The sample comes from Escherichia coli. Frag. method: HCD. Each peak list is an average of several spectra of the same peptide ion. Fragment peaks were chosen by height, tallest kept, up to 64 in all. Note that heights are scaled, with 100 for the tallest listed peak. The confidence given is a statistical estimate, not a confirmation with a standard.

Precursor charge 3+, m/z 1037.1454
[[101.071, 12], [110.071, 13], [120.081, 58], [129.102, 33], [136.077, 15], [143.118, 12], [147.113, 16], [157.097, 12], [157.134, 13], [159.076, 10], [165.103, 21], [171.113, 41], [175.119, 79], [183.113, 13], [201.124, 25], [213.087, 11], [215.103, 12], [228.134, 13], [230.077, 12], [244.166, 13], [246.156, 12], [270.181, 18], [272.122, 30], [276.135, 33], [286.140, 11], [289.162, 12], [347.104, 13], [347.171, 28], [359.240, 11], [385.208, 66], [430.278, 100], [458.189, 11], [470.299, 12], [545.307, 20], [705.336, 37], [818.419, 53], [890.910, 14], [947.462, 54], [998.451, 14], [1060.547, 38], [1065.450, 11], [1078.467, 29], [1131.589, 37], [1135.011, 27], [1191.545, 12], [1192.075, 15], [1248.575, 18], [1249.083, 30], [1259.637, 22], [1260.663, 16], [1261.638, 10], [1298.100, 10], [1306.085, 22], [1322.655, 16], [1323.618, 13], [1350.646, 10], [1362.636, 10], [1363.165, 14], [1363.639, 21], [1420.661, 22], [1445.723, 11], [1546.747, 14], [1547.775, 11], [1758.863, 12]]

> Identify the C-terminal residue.
Arginine, i.e. R.

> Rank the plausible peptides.
1. LGVDIDNLLC[Phospho]SQPDTGEQALEIC[Carbamidomethyl]DALAR: 0.99

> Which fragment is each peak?
175.119 y1
246.156 y2
359.240 y3
430.278 y4
545.307 y5
705.336 y6
818.419 y7
947.462 y8
1060.547 y9
1131.589 y10
1259.637 y11
1546.747 y14
171.113 b2
270.181 b3
385.208 b4
143.118 a2
129.102 internal GV-CO
157.097 internal GV
159.076 internal TG
213.087 internal PD
215.103 internal VD
228.134 internal NL
230.077 internal DN
272.122 internal GVD
347.104 internal C[Carbamidomethyl]DA
458.189 internal DIDN
101.071 imm. Q
1547.775 y14 M+1

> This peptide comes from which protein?
Protein RecA (recA, P0A7G6), residues 108 to 135.

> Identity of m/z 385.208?
The peak at m/z 385.208 comes from b4, that is, the first 4 residues (LGVD), charge 1+.